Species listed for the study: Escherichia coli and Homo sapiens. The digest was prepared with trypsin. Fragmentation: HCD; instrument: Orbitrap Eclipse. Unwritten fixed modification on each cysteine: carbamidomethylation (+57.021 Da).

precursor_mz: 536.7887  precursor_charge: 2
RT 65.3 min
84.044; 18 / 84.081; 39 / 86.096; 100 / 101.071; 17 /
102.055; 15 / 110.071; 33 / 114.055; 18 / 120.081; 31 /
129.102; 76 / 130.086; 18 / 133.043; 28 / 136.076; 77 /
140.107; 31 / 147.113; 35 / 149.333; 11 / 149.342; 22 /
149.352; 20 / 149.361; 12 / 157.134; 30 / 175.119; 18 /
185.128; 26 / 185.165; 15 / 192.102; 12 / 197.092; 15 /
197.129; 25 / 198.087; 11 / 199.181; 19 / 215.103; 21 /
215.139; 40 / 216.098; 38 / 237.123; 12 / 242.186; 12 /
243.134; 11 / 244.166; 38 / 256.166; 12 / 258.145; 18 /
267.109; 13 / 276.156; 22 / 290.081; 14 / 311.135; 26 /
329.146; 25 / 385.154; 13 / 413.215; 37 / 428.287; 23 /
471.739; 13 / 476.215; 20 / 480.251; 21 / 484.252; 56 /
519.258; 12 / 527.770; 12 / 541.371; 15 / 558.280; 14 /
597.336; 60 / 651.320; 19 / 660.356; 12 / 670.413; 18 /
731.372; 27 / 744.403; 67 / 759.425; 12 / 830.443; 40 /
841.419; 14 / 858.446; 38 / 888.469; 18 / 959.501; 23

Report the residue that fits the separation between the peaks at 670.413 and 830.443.
Observed 160.030, residue mass 160.031, matched to cysteine (C) with carbamidomethylation.

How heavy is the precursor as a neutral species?
Applying (m/z − 1.00728) × 2 yields 1071.563 Da.

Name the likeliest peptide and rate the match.
ELCELK[Propionyl]PK, probable, 90%

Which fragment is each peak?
[(147.113, "y1"), (244.166, "y2"), (428.287, "y3"), (541.371, "y4"), (670.413, "y5"), (830.443, "y6"), (243.134, "b2"), (129.102, "y1-H2O"), (130.086, "y1-NH3"), (385.154, "b3-H2O"), (102.055, "a1"), (215.139, "a2"), (84.044, "imm. E-H2O"), (84.081, "imm. K-NH3"), (86.096, "imm. L/I"), (133.043, "imm. C(cam)")]

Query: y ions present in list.
y1, y2, y3, y4, y5 and y6.